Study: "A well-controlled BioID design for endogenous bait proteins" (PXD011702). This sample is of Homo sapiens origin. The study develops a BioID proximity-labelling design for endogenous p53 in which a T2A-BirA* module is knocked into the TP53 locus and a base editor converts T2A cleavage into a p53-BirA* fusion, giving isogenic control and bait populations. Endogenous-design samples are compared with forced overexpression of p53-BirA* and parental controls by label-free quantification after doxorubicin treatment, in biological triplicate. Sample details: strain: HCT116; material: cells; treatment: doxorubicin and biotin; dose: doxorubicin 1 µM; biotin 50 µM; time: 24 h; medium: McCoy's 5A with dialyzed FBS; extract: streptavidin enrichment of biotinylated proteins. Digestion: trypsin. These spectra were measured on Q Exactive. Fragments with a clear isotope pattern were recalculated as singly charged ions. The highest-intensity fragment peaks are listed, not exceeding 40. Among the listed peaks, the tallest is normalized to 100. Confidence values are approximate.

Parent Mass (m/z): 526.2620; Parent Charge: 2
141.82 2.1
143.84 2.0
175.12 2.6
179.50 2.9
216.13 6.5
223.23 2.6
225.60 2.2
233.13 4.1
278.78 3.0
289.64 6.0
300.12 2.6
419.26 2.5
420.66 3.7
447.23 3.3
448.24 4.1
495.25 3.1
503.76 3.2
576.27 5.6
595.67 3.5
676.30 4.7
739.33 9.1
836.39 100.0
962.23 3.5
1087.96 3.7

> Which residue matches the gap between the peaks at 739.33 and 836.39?
The gap is 97.06, which matches proline (P), residue mass 97.05.

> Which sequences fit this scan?
SKPYEGSQR
Est. probability: 99%

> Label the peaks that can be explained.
[(836.39, "y7"), (739.33, "y6"), (216.13, "b2"), (576.27, "y5"), (447.23, "y4"), (175.12, "y1")]

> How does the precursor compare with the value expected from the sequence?
Calculation gives m/z 526.2620, hence an error of 0.0 ppm.

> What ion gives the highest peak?
m/z 836.39: y7, the last 7 residues (PYEGSQR), charge 1+.

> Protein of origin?
Dedicator of cytokinesis protein 5 (DOCK5, Q9H7D0), residues 1824 to 1832.